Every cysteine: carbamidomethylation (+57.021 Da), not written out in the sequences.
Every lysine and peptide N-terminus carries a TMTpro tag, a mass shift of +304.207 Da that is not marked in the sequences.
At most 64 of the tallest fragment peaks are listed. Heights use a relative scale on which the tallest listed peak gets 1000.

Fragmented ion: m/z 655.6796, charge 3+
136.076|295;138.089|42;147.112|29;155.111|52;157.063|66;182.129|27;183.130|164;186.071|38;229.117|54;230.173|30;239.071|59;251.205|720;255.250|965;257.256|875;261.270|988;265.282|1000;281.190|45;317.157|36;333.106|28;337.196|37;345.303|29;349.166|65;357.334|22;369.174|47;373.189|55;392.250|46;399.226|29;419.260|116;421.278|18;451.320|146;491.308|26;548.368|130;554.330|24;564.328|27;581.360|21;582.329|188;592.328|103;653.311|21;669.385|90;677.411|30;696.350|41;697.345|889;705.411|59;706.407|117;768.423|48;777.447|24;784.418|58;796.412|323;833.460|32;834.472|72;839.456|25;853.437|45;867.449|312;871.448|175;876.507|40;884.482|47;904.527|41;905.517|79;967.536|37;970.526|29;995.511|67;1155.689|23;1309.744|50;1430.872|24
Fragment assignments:
- y_1, 451.320
- y_3, 669.385
- y_4, 784.418
- y_5, 871.448
- y_6, 970.526
- b_1, 419.260
- b_2, 582.329
- b_3, 697.345
- b_4, 796.412
- b_5, 867.449
- b_6, 995.511
- y_5-H2O, 853.437
- a_2, 554.330
- a_4, 768.423
- a_5, 839.456
- Imm-Y, 136.076
Peptide candidates: {"NYDVAQVSDSMK": "99%"}
Mods: only the fixed ones; Theoretical neutral mass: 1964.0170 Da; Mass error: -0.0 ppm; Intensity explained: 30%; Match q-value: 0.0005; Neutral mass: 1964.017 Da; Residues the ladder does not order: S10-M11

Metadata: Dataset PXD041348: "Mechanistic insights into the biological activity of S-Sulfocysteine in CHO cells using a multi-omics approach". The sample comes from Cricetulus griseus. Sample conditions: run type: fraction series; strain: CHO-K1 GS; material: cells; extract: tryptic peptides, high pH reversed-phase fraction; fraction: fraction 2. Enzyme used for proteolysis: trypsin. Instrument of acquisition: timsTOF Pro.